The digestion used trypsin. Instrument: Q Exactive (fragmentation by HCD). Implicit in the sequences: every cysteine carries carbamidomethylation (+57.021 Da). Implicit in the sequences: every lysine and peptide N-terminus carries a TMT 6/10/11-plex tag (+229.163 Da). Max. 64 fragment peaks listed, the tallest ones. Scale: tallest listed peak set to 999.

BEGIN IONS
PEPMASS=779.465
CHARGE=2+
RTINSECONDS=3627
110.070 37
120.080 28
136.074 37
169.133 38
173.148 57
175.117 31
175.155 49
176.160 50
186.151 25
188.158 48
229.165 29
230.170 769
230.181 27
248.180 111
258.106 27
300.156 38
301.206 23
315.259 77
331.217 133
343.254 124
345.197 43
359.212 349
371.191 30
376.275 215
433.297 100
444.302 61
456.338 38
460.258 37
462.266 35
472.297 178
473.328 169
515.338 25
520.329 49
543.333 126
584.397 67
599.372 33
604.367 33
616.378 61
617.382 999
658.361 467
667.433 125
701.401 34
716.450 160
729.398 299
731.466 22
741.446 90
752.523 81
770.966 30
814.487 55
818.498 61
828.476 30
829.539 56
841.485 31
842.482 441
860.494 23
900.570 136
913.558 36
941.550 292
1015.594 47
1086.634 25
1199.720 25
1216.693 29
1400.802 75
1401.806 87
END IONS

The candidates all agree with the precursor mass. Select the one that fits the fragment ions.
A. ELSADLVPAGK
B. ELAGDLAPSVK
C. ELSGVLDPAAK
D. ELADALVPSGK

D
Count of matched b and y ions: 6 for A, 8 for B, 5 for C and 17 for D.

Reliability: 0.99
Annotated peaks: 230.170 -> intact tag; 258.106 -> ADA internal; 300.156 -> LAD internal; 331.217 -> a1; 359.212 -> b1; 371.191 -> LADA internal; 376.275 -> y1; 433.297 -> y2; 444.302 -> a2; 472.297 -> b2; 515.338 -> a3; 520.329 -> y3; 543.333 -> b3; 599.372 -> y4-H2O; 617.382 -> y4; 658.361 -> b4; 701.401 -> a5; 716.450 -> y5; 729.398 -> b5; 814.487 -> a6; 829.539 -> y6; 842.482 -> b6; 900.570 -> y7; 913.558 -> a7; 941.550 -> b7; 1015.594 -> y8; 1086.634 -> y9; 1199.720 -> y10